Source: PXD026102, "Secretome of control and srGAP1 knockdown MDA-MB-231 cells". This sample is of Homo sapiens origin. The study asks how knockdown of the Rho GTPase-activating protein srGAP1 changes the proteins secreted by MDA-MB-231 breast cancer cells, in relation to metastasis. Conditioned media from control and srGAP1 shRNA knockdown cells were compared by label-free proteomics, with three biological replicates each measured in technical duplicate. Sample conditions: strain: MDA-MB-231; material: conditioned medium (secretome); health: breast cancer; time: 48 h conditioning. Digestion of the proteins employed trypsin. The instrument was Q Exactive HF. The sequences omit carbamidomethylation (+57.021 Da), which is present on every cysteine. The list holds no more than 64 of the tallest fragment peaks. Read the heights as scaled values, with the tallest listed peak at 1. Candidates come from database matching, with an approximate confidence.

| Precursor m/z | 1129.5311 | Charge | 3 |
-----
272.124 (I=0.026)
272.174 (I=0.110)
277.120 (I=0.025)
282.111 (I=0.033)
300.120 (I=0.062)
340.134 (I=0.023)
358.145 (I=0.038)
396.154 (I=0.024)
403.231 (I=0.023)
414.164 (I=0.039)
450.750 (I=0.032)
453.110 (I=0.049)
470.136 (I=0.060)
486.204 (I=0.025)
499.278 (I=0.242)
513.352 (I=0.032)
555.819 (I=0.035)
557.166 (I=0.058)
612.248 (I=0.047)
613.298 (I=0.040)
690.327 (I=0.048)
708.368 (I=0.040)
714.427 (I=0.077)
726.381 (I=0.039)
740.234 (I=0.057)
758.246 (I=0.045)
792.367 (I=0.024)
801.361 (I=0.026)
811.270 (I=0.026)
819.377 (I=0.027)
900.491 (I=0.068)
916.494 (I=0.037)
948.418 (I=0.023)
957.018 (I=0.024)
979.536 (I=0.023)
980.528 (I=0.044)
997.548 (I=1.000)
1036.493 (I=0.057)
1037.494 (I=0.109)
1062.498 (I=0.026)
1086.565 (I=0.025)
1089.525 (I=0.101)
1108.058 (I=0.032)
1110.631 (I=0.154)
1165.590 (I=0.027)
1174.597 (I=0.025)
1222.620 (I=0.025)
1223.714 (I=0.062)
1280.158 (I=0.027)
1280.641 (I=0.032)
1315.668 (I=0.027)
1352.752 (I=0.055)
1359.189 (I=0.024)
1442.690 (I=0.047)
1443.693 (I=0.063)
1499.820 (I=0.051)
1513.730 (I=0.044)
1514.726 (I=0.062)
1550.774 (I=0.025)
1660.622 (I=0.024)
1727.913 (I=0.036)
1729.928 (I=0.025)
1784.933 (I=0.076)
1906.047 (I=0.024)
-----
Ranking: {"CN[Ammonia-loss]PDSNSANCLEEKGPMFELLPGESNKIPR": 0.70}
Observed mass: 3385.571 Da
Assignments:
272.174: y2
277.120: int(FE)
282.111: int(PDS-H2O)
300.120: int(PDS)
414.164: int(PDSN)
450.750: y8 2+
453.110: b4-NH3
470.136: b4
499.278: y9 2+
513.352: y4
555.819: y10 2+
557.166: b5
613.298: int(PGESNK)
714.427: y6
740.234: b7-H2O
758.246: b7
811.270: b8-H2O
900.491: y8
957.018: y17 2+
979.536: y9-H2O
980.528: y9-NH3
997.548: y9
1110.631: y10
1222.620: y21 2+
1223.714: y11
1352.752: y12
1499.820: y13
1727.913: y15
1784.933: y16